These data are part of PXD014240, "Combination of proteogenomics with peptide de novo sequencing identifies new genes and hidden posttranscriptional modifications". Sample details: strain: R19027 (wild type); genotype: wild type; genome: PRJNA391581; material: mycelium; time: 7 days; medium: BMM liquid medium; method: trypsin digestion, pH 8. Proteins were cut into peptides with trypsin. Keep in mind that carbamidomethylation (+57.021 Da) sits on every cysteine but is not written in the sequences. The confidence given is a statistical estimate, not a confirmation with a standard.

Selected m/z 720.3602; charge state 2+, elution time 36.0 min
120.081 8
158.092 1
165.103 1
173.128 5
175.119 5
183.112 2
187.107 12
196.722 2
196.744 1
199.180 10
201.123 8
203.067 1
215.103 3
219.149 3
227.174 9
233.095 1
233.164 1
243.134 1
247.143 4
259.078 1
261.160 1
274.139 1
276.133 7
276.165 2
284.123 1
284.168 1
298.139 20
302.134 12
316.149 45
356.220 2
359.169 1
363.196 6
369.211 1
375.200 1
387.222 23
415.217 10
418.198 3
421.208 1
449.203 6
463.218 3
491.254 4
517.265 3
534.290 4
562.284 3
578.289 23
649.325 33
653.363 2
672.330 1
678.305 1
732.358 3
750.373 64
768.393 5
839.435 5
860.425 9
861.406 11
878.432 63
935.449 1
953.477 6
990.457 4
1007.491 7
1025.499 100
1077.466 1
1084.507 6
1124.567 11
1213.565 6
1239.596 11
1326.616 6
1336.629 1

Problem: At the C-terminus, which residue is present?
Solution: Arginine, symbol R.

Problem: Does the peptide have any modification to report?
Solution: The answer is no.

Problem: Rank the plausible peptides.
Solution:
  LSDVFQTASQSTR (secure)

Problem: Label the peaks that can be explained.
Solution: 1025.499 = y9; 750.373 = y7; 878.432 = y8; 316.149 = b3; 649.325 = y6; 387.222 = a4; 578.289 = y5; 298.139 = b3-H2O; 187.107 = internal DV-CO; 302.134 = internal SDV; 861.406 = y8-NH3; 1239.596 = y11; 1124.567 = y10; 415.217 = b4; 860.425 = y8-H2O; 120.081 = imm. F; 201.123 = b2; 276.133 = internal FQ; 1007.491 = y9-H2O; 449.203 = internal SDVF; 363.196 = y3; 1326.616 = y12; 173.128 = a2; 175.119 = y1; 534.290 = a5; 491.254 = y4; 247.143 = internal VF; 732.358 = y7-H2O; 562.284 = b5; 215.103 = internal DV; 219.149 = internal VF-CO; 276.165 = y2; 183.112 = b2-H2O; 375.200 = internal VFQ; 284.123 = internal SDV-H2O; 203.067 = internal SD; 158.092 = y1-NH3; 672.330 = b6-H2O
Likely also present: LLEMNADLANAHK, charge 2, m/z 720.37; its peaks: 227.174 = b2; 356.220 = b3; 768.393 = y7; 839.435 = y8; 953.477 = y9; 1213.565 = y11